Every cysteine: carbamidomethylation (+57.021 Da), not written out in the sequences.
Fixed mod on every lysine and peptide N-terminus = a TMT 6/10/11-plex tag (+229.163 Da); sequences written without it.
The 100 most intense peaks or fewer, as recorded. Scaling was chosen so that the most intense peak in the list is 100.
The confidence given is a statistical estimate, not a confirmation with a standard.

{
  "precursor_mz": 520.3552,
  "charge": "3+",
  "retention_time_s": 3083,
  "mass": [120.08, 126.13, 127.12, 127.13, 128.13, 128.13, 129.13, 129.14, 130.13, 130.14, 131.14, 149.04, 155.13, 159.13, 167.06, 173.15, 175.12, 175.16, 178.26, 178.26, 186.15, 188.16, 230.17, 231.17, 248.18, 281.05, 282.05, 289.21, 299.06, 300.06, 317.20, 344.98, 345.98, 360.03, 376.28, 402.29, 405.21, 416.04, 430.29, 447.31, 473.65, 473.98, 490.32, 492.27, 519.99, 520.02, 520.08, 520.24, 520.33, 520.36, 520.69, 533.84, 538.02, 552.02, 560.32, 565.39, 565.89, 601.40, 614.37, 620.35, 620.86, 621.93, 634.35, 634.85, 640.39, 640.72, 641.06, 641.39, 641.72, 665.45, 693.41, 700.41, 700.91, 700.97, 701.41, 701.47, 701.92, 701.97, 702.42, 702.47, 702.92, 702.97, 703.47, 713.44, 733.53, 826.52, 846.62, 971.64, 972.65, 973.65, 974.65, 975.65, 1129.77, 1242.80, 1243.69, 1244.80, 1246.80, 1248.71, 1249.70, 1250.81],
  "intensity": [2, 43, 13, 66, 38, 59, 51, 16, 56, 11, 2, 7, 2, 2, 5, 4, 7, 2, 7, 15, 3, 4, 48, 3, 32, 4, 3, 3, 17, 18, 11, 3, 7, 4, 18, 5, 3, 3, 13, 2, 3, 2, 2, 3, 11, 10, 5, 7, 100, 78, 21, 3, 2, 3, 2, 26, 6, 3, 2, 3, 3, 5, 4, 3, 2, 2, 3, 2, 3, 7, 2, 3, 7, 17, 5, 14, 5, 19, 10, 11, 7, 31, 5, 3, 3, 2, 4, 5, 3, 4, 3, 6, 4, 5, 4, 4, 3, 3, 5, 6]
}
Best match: SLPSVIKK - 99%
PTMs: only the fixed ones
Molecular formula: C64[13C]12H134N13[15N]3O17
Monoisotopic mass: 1558.0426 Da
Mass error: +0.7 ppm
Backbone bonds with an ion: 6 of 7
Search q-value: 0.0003
Stretches of unproven order: P3-S4
Assigned peaks:
376.28 → y1 +K
733.53 → y2 +K
846.62 → y3 +I
1129.77 → y6 +PSV
565.39 → y6^2
621.93 → y7^2 +L
317.20 → b1 +S
430.29 → b2 +L
614.37 → b4 +PS
713.44 → b5 +V
826.52 → b6 +I
289.21 → a1
402.29 → a2
520.36 → prec^3
230.17 → intact tag
126.13 → reporter
127.12 → reporter
127.13 → reporter
128.13 → reporter
128.13 → reporter
129.13 → reporter
129.14 → reporter
130.13 → reporter
130.14 → reporter
131.14 → reporter
231.17 → intact tag M+1
520.69 → prec^3 M+1
565.89 → y6^2 M+1

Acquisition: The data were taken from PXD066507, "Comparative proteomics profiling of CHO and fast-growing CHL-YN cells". The origin of the sample is Cricetulus griseus. Sample details: tmt channels: CHO-K1-IgG cells, CHL-YN-IgG cells, lung tissue (triplicates); fraction: 23. Proteins were subjected to digestion with trypsin. For these measurements the instrument was Orbitrap Fusion Lumos and fragmentation was done by HCD.